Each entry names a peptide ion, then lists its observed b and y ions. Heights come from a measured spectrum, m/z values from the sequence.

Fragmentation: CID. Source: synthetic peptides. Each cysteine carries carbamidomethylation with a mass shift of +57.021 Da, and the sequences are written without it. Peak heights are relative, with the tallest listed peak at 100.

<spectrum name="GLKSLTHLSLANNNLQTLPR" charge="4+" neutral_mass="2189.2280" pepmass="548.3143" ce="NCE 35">
<mz_array>243.655 272.172 299.208 307.685 364.227 369.219 385.256 386.240 412.575 425.761 450.589 469.277 486.303 488.604 499.324 525.819 526.298 530.962 535.291 561.338 568.985 602.667 614.362 618.359 627.352 631.350 640.362 675.380 727.446 732.402 737.430 788.944 852.973</mz_array>
<intensity_array>1.0 10.0 6.0 6.0 22.0 2.0 9.0 2.0 2.0 3.0 2.0 2.0 31.0 83.0 2.0 2.0 99.0 6.0 34.0 2.0 17.0 17.0 51.0 10.0 1.0 1.0 1.0 11.0 11.0 100.0 1.0 16.0 3.0</intensity_array>
<label>"y(4)++" "y(2)" "b(3)" "y(5)++" "y(6)++" "b(7)++" "y(3)" "b(4)" "b(12)+++" "b(8)++" "b(13)+++" "b(9)++" "y(4)" "b(14)+++" "b(5)" "b(10)++" "b(15)+++" "y(14)+++" "y(9)++" "b(11)++" "b(16)+++" "b(17)+++" "y(5)" "b(12)++" "y(11)++" "y(17)+++" "b(18)+++" "b(13)++" "y(6)" "b(14)++" "b(7)" "b(15)++" "b(16)++"</label>
</spectrum>

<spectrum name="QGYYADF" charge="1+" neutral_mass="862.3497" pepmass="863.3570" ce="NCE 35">
<mz_array>281.113 349.151 352.150 512.214 515.214 583.251 678.277 698.278 735.298</mz_array>
<intensity_array>4.1 21.9 4.1 19.2 26.0 35.6 15.1 100.0 2.7</intensity_array>
<label>"y(2)" "b(3)" "y(3)" "b(4)" "y(4)" "b(5)" "y(5)" "b(6)" "y(6)"</label>
</spectrum>

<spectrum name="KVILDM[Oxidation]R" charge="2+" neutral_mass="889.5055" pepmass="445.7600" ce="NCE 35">
<mz_array>175.119 228.171 275.636 285.186 322.154 332.178 341.255 358.704 381.713 437.181 454.339 550.265 569.366 663.349 716.401 762.418</mz_array>
<intensity_array>5.0 10.0 3.0 2.0 100.0 2.0 8.0 1.0 4.0 79.0 4.0 20.0 91.0 74.0 3.0 53.0</intensity_array>
<label>"y(1)" "b(2)" "y(4)++" "b(5)++" "y(2)" "y(5)++" "b(3)" "b(6)++" "y(6)++" "y(3)" "b(4)" "y(4)" "b(5)" "y(5)" "b(6)" "y(6)"</label>
</spectrum>

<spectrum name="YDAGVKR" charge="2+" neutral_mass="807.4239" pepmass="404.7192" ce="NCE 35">
<mz_array>175.119 230.156 265.674 279.098 303.214 323.188 350.135 459.304 506.225 530.341 645.368</mz_array>
<intensity_array>17.0 5.0 100.0 34.0 11.0 22.0 6.0 27.0 4.0 56.0 13.0</intensity_array>
<label>"y(1)" "y(4)++" "y(5)++" "b(2)" "y(2)" "y(6)++" "b(3)" "y(4)" "b(5)" "y(5)" "y(6)"</label>
</spectrum>

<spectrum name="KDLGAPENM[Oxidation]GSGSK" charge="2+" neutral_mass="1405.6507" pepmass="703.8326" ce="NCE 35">
<mz_array>234.145 244.129 291.166 357.213 378.198 414.235 435.220 461.700 485.272 486.726 497.219 525.730 558.753 582.325 630.780 639.785 696.298 711.367 825.410 922.393 972.445 993.431 1050.452 1116.499 1163.536 1173.521 1260.552 1278.563</mz_array>
<intensity_array>2.0 10.0 2.0 12.0 3.0 3.0 3.0 6.0 45.0 8.0 2.0 3.0 2.0 7.0 3.0 9.0 11.0 2.0 6.0 100.0 3.0 9.0 12.0 1.0 14.0 2.0 2.0 11.0</intensity_array>
<label>"y(2)" "b(2)" "y(3)" "b(3)" "y(4)" "b(4)" "y(5)" "y(9)++" "b(5)" "b(9)++" "y(10)++" "y(11)++" "b(11)++" "b(6)" "b(13)++" "y(13)++" "y(7)" "b(7)" "b(8)" "y(9)" "b(9)" "y(10)" "y(11)" "b(11)" "y(12)" "b(12)" "b(13)" "y(13)"</label>
</spectrum>

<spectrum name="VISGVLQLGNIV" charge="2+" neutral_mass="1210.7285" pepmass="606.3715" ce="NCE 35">
<mz_array>213.160 231.170 300.192 357.213 402.235 456.282 515.319 569.366 643.377 697.424 756.461 810.508 867.530 912.551 981.573 999.583 1094.657</mz_array>
<intensity_array>2.6 3.8 1.3 2.6 7.7 77.0 29.5 28.2 21.8 30.8 100.0 15.4 2.6 2.6 23.1 3.8 15.4</intensity_array>
<label>"b(2)" "y(2)" "b(3)" "b(4)" "y(4)" "b(5)" "y(5)" "b(6)" "y(6)" "b(7)" "y(7)" "b(8)" "b(9)" "y(9)" "b(10)" "y(10)" "b(11)"</label>
</spectrum>

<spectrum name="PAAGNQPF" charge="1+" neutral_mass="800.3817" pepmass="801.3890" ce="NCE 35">
<mz_array>240.134 263.139 297.156 391.198 411.199 505.241 539.257 562.262 633.299 636.310 704.336</mz_array>
<intensity_array>2.0 6.0 4.0 3.0 9.0 71.0 100.0 2.0 23.0 7.0 3.0</intensity_array>
<label>"b(3)" "y(2)" "b(4)" "y(3)" "b(5)" "y(4)" "b(6)" "y(5)" "y(6)" "b(7)" "y(7)"</label>
</spectrum>

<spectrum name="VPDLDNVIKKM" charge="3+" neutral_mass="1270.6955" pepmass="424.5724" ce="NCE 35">
<mz_array>197.128 366.725 406.248 480.781 519.332 538.294 540.266 561.830 586.821 654.309</mz_array>
<intensity_array>1.9 9.3 9.3 7.4 5.6 31.5 3.7 1.9 100.0 3.7</intensity_array>
<label>"b(2)" "y(6)++" "y(3)" "y(8)++" "y(4)" "y(9)++" "b(5)" "b(10)++" "y(10)++" "b(6)"</label>
</spectrum>

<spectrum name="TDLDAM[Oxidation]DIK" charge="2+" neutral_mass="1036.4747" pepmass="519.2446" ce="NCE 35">
<mz_array>217.082 260.197 330.166 375.224 411.207 445.193 468.721 593.296 663.265 708.323 778.292 821.407 891.376 936.434</mz_array>
<intensity_array>35.0 17.0 14.0 6.0 20.0 14.0 2.0 33.0 3.0 72.0 16.0 100.0 10.0 4.0</intensity_array>
<label>"b(2)" "y(2)" "b(3)" "y(3)" "y(7)++" "b(4)" "y(8)++" "y(5)" "b(6)" "y(6)" "b(7)" "y(7)" "b(8)" "y(8)"</label>
</spectrum>

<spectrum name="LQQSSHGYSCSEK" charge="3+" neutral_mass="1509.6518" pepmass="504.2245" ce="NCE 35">
<mz_array>242.150 341.169 370.208 484.201 494.728 527.717 571.233 610.250 618.259 635.262 682.780 699.291 830.335</mz_array>
<intensity_array>14.0 2.0 1.0 4.0 4.0 2.0 16.0 2.0 2.0 100.0 3.0 16.0 4.0</intensity_array>
<label>"b(2)" "b(6)++" "b(3)" "y(8)++" "b(9)++" "y(9)++" "y(10)++" "y(5)" "b(11)++" "y(11)++" "b(12)++" "y(12)++" "y(7)"</label>
</spectrum>

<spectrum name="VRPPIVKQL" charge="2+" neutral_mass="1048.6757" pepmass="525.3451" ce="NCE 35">
<mz_array>244.166 256.177 260.160 349.234 353.230 388.255 395.769 397.760 450.282 459.798 475.811 487.324 563.366 662.435 790.530 794.513 918.588</mz_array>
<intensity_array>2.0 22.0 14.0 1.0 2.0 15.0 5.0 2.0 48.0 78.0 4.0 8.0 15.0 38.0 100.0 38.0 1.0</intensity_array>
<label>"y(4)++" "b(2)" "y(2)" "y(6)++" "b(3)" "y(3)" "b(7)++" "y(7)++" "b(4)" "b(8)++" "y(8)++" "y(4)" "b(5)" "b(6)" "b(7)" "y(7)" "b(8)"</label>
</spectrum>

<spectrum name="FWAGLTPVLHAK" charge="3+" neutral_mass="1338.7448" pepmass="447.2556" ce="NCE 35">
<mz_array>147.113 218.150 332.711 334.155 355.209 383.235 405.192 439.777 462.214 468.293 503.806 567.361 575.298 596.846 664.414 676.345 765.462</mz_array>
<intensity_array>1.0 1.0 47.0 45.0 3.0 9.0 5.0 2.0 2.0 14.0 100.0 3.0 12.0 8.0 26.0 7.0 2.0</intensity_array>
<label>"y(1)" "y(2)" "y(6)++" "b(2)" "y(3)" "y(7)++" "b(3)" "y(8)++" "b(4)" "y(4)" "y(10)++" "y(5)" "b(5)" "y(11)++" "y(6)" "b(6)" "y(7)"</label>
</spectrum>

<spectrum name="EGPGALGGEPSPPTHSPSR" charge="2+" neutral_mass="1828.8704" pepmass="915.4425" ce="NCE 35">
<mz_array>359.204 412.183 446.236 525.267 582.288 583.295 596.291 624.802 639.310 653.313 684.342 692.828 709.855 736.344 745.373 768.352 773.884 781.395 784.871 822.410 828.387 850.921 865.405 878.448 952.437 965.480 1049.490 1062.533 1191.575 1247.590 1248.597 1305.618 1384.649 1418.702 1471.681 1546.761</mz_array>
<intensity_array>8.0 4.0 10.0 5.0 5.0 10.0 3.0 1.0 2.0 5.0 2.0 1.0 10.0 3.0 6.0 16.0 4.0 6.0 2.0 25.0 1.0 16.0 4.0 47.0 9.0 2.0 1.0 100.0 10.0 1.0 12.0 31.0 11.0 10.0 7.0 2.0</intensity_array>
<label>"y(3)" "b(5)" "y(4)" "b(6)" "b(7)" "y(5)" "y(11)++" "y(12)++" "b(8)" "y(13)++" "y(6)" "b(15)++" "y(14)++" "b(16)++" "y(15)++" "b(9)" "y(16)++" "y(7)" "b(17)++" "y(17)++" "b(18)++" "y(18)++" "b(10)" "y(8)" "b(11)" "y(9)" "b(12)" "y(10)" "y(11)" "b(14)" "y(12)" "y(13)" "b(15)" "y(14)" "b(16)" "y(16)"</label>
</spectrum>